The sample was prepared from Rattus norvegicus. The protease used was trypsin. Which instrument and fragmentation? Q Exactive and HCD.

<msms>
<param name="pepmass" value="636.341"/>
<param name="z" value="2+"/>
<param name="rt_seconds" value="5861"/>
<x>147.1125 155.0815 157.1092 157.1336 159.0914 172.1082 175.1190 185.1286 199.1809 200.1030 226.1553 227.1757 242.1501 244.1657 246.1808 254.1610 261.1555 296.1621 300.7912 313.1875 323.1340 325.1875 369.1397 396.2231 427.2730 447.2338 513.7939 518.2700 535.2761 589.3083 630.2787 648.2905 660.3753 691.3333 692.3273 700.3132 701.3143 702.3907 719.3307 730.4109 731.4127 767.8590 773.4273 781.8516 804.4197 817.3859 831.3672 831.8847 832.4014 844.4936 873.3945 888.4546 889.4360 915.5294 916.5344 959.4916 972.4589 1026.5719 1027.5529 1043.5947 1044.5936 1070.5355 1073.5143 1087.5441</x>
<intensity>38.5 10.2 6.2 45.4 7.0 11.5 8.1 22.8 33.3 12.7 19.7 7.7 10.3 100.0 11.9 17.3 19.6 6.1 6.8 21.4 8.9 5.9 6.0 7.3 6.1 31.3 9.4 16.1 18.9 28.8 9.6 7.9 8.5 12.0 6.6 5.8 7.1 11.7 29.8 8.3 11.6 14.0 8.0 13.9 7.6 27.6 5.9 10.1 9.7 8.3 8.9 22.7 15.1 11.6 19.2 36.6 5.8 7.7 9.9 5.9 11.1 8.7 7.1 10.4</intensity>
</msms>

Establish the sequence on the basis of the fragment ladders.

The precursor at m/z 636.341, charge 2+, has a neutral mass of 1270.667 Da.

In the y series, reading runs from the C-terminus and begins at water plus a proton (19.018):
y1 147.1125: +128.0947 = K
y 261.1555: +114.0430 = perhaps N, or G + G
y 447.2338: +186.0783 = W
y 518.2700: +71.0362 = A
y 589.3083: +71.0383 = A
y 702.3907: +113.0824 = L/I
y 773.4273: +71.0366 = A
y 888.4546: +115.0273 = perhaps D
y 959.4916: +71.0370 = A
y 1087.5441: +128.0525 = Q
Whole peptide (MH+) minus the last y ion: 184.13 = perhaps A + L/I (order unknown)

b ladder from the N-terminus, baseline proton = 1.007:
b2 185.1286: +184.1213 = perhaps A + L/I (order unknown)
b3 313.1875: +128.0589 = Q

Partial sequence: {184.1213}QA{115.0273}ALAAW{114.0430}K. L is written for L/I.

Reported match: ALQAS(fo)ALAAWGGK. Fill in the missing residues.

184.1213 Da is AL, whose residues add up to 184.121.
115.0273 Da is S(fo), whose residues add up to 115.027.
114.0430 Da is GG, whose residues add up to 114.043.
Whole peptide: calculated 1270.667 Da, measured 1270.667.

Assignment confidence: 0.90
Fragment assignments: y1 147.1125; y3 261.1555; y4 447.2338; y5 518.2700; y6 589.3083; y7 702.3907; y8 773.4273; y9 888.4546; y10 959.4916; y11 1087.5441; b2 185.1286; b3 313.1875; y11-H2O 2+ 535.2761; b3-NH3 296.1621; a2 157.1336; W immonium 159.0914